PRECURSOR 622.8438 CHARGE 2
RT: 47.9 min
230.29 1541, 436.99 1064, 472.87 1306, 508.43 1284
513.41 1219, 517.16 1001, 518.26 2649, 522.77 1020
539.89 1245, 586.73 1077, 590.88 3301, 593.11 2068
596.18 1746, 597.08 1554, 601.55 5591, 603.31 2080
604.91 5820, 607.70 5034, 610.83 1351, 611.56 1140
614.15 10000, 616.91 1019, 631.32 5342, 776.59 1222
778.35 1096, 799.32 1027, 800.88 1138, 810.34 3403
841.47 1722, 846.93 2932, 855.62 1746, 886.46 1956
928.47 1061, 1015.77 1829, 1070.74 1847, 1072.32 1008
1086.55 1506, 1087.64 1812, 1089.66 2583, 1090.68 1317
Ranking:
#1 [+229.1629]-SSGGIPASPSR (prob. 0.99)
Chemical formula: C49[13C]4H90N15[15N]O18
Calculated mass: 1243.6724 Da
Error: +0.6 ppm
Cleavages seen: 7 of 10
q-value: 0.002
Protein match: Uncharacterized protein (PAPYR_113, A0ABQ8V1E3)
Residues: 1071-1081
Measured neutral mass: 1243.673 Da
Order not shown by the fragments: P9-R11
Peak annotations: 614.15 p-H2O++, 631.32 b5, 518.26 b4, 603.31 a5, 886.46 b8, 841.47 y9, 928.47 y10, 799.32 b7, 517.16 y5

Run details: Material from Paratrimastix pyriformis was analysed. Sample details: material: cells; tmt channels: differential centrifugation subcellular fractions (LOPIT). Proteins were cut into peptides with trypsin. Acquisition: CID on Orbitrap Fusion. Expect fragment mass errors of up to 0.5 m/z.